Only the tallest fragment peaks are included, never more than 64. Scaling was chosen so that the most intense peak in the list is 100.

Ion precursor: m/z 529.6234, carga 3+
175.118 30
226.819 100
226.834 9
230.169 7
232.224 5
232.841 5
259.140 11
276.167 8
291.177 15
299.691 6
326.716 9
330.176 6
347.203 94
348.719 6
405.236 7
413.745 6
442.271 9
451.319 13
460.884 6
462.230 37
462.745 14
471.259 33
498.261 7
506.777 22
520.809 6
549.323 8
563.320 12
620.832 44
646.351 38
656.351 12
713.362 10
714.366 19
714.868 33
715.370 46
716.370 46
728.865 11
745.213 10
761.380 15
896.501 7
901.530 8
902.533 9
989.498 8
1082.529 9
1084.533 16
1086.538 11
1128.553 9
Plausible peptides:
#1 [TMTpro]-HRVEDALN[Deamidated]ATR (very strong)
Modified residues: a TMTpro tag on the N-terminus and deamidation on N8; Elemental formula: C60[13C]7H112N20[15N]2O22; Precursor error: -0.8 ppm; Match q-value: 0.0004; From protein: Chaperonin GroEL (groEL, Q6MRI1); Protein positions: 393-403; Taxon: Bdellovibrio bacteriovorus; Neutral mass: 1585.848 Da; Residues the ladder does not order: V3-E4
Marked peaks:
y1	175.118
y2-NH3	259.140
y2	276.167
b2-NH3²⁺	291.177
b2²⁺	299.691
y3-NH3	330.176
y3	347.203
b4-NH3²⁺	405.236
b4²⁺	413.745
b1	442.271
y4	462.230
b5-NH3²⁺	462.745
b5²⁺	471.259
b6-NH3²⁺	498.261
b6²⁺	506.777
b7²⁺	563.320
b8²⁺	620.832
y6	646.351
b9²⁺	656.351
y7	761.380
y9	989.498
y10-NH3	1128.553

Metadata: Enzyme used for proteolysis: trypsin. MS instrument: Orbitrap Fusion Lumos.